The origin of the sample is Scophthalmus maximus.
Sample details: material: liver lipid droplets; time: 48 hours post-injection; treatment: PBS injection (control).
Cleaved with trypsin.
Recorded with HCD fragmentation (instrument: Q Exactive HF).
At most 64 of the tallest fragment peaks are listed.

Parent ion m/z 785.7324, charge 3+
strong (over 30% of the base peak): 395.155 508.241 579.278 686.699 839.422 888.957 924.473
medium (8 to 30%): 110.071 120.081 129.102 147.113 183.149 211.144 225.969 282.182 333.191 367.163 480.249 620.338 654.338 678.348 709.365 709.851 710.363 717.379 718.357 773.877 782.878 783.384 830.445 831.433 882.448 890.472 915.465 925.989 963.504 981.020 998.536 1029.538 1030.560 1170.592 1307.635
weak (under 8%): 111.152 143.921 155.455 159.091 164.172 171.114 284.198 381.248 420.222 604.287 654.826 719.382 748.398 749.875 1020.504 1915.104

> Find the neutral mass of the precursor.
Applying (m/z − 1.00728) × 3 yields 2354.175 Da.

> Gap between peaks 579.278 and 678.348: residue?
The gap equals 99.070 and corresponds to valine (V), which has a residue mass of 99.068.

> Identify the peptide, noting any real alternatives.
[Gln->pyro-Glu]-QDAPLAVLEQHGDHLQSLSWK
How sure: 99%

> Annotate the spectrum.
ion	m/z
y1	147.113
y2	333.191
y3	420.222
y5	620.338
y6	748.398
y8	998.536
y10	1170.592
y11	1307.635
y12^2	718.357
y13^2	782.878
y14^2	839.422
y15^2	888.957
y16^2	924.473
y17^2	981.020
y18^2	1029.538
y18^3	686.699
b4	395.155
b5	508.241
b6	579.278
b7	678.348
y1-H2O	129.102
y12-NH3^2	709.851
y13-H2O^2	773.877
y16-H2O^2	915.465
a4	367.163
a5	480.249
int(AV)	171.114
int(PL-CO)	183.149
int(PL)	211.144
int(APL)	282.182
int(LAV)	284.198
int(PLAV)	381.248
immonium H	110.071
immonium W	159.091
y13^2 iso1	783.384